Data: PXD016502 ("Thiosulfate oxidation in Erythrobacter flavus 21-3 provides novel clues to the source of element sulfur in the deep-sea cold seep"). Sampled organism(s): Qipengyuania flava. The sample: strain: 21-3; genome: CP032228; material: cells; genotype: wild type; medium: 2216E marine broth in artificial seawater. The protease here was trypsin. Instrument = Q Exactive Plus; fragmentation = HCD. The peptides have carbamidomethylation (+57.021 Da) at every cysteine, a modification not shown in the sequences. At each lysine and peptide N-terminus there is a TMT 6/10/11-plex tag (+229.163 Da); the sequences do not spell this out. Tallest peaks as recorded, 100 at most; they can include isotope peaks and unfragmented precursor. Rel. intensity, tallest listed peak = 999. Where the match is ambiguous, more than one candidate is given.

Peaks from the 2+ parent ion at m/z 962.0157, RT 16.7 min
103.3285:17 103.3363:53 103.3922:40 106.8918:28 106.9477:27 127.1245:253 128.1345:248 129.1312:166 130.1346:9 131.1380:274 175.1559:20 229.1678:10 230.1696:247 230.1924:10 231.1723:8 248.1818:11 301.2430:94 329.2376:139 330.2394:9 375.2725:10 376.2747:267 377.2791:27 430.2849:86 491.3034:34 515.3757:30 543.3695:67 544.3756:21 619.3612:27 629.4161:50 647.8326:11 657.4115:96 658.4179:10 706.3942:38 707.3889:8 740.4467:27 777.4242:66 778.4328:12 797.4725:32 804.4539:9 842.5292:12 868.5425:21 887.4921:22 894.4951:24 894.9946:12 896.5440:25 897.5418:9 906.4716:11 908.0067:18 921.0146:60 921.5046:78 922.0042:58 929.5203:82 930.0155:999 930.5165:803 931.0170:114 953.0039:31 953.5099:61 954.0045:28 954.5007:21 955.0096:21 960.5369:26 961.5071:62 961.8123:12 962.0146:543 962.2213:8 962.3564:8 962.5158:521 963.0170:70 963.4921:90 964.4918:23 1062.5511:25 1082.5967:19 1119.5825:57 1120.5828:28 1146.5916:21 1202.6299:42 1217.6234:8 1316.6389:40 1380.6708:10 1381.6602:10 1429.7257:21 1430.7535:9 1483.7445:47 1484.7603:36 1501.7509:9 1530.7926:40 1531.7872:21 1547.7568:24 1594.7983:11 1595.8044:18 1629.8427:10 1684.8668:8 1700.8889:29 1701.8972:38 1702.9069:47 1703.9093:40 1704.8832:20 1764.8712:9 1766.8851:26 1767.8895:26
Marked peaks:
  376.2747 y1 +K
  491.3034 y2 +D
  619.3612 y3 +Q
  706.3942 y4 +S
  777.4242 y5 +A
  906.4716 y6 +E
  1062.5511 y8 +VG
  1119.5825 y9 +G
  1380.6708 y11 +NM(+15.99)
  1594.7983 y13 +TL
  329.2376 b1 +V
  430.2849 b2 +T
  543.3695 b3 +L
  657.4115 b4 +N
  804.4539 b5 +M(+15.99)
  1146.5916 b9
  1547.7568 b13
  1530.7926 y13-64
  740.4467 b5-64
  797.4725 b6-64
  896.5440 b7-64
  1082.5967 b9-64
  301.2430 a1
  515.3757 a3
  629.4161 a4
  930.0155 prec-64^2
  953.0039 prec-18^2
  953.5099 prec-17^2
  962.0146 prec^2
  230.1696 intact tag
  127.1245 reporter
  128.1345 reporter
  129.1312 reporter
  130.1346 reporter
  131.1380 reporter
  231.1723 intact tag 13C
  330.2394 b1 13C
  377.2791 y1 13C
  544.3756 b3 13C
  658.4179 b4 13C
  778.4328 y5 13C
  897.5418 b7-64 13C
  930.5165 prec-64^2 13C
  931.0170 prec-64^2 13C2
  954.0045 prec-17^2 13C
  954.5007 prec-17^2 13C2
  955.0096 prec-17^2 13C3
  962.5158 prec^2 13C
  963.0170 prec^2 13C2
  1120.5828 y9 13C
  1531.7872 y13-64 13C
  1595.8044 y13 13C
Rank 1: VTLNM(+15.99)GVGEASQDK
Confidence in the match: confident, 99%
Modified residues: oxidation on M5
Monoisotopic mass: 1922.0185 Da
Precursor error: -0.8 ppm
Intensity explained: 81%
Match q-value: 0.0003
From protein: Large ribosomal subunit protein uL5 (rplE, A0A222ETJ1)
Taxon: Qipengyuania flava
Observed mass: 1922.017 Da
Order taken from the database: V7-G8